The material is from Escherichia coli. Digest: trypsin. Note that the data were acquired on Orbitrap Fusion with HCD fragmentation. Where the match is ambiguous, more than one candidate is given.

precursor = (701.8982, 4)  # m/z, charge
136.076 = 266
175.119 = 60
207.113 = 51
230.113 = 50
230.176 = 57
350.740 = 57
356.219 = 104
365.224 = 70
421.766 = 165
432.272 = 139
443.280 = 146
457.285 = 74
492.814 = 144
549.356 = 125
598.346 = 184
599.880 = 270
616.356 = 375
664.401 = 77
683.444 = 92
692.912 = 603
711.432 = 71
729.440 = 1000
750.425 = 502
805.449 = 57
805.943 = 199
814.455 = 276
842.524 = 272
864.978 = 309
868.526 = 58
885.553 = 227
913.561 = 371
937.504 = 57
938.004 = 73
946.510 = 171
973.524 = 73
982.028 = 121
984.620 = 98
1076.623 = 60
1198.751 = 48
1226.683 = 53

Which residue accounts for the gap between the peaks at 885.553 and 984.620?
The distance between the peaks is 99.067, which fits the residue mass of valine (V), 99.068.

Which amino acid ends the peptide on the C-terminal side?
Residue: arginine (R).

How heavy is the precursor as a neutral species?
That works out to 2803.564 Da: (m/z − 1.00728) × 4.

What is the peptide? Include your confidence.
[TMT6plex]-TTPSIIAYTQDGETLVGQPAK[TMT6plex]R
Posterior probability: 99%

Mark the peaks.
Imm-Y	136.076
y1	175.119
internal TQ	230.113
y4^2	350.740
b2	432.272
y6^2	443.280
y7^2	492.814
y8^2	549.356
b4-H2O	598.346
y9^2	599.880
b4	616.356
y10^2	664.401
y4-NH3	683.444
y11^2	692.912
b5-H2O	711.432
b5	729.440
y12^2	750.425
y13-H2O^2	805.449
y13-NH3^2	805.943
y13^2	814.455
b6	842.524
y14^2	864.978
y6-NH3	868.526
y6	885.553
b7	913.561
y15-H2O^2	937.504
y15-NH3^2	938.004
y15^2	946.510
y16-NH3^2	973.524
y16^2	982.028
y7	984.620
b8	1076.623
y9	1198.751

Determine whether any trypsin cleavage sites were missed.
After K21; 1 in total.

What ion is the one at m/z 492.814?
m/z 492.814 is labelled y7^2, which refers to the last 7 residues (VGQPAKR), charge 2+.